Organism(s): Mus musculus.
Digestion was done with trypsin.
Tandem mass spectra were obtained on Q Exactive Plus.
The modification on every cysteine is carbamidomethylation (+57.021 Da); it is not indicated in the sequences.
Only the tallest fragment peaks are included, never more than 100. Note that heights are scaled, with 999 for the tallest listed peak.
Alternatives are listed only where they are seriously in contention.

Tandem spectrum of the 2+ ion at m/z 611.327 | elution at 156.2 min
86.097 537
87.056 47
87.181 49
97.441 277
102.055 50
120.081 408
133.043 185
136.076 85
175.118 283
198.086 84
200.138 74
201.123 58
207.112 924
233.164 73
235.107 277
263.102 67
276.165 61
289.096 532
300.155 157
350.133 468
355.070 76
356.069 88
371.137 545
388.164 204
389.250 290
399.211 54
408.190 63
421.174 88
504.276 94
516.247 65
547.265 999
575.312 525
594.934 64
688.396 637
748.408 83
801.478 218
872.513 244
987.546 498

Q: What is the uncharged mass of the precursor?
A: Neutral mass = 2 × (m/z − 1.00728) = 1220.639 Da.

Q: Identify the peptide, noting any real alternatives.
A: SFDALLADLTR (99%)

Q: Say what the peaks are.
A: y1 +R = 175.118, y2 +T = 276.165, y3 +L = 389.250, y4 +D = 504.276, y5 +A = 575.312, y6 +L = 688.396, y7 +L = 801.478, y8 +A = 872.513, y9 +D = 987.546, b2 +SF = 235.107, b3 +D = 350.133, b4 +A = 421.174, b5-H2O = 516.247, a2 = 207.112, int. FD = 263.102, int. DAL = 300.155, immonium L/I = 86.097, immonium F = 120.081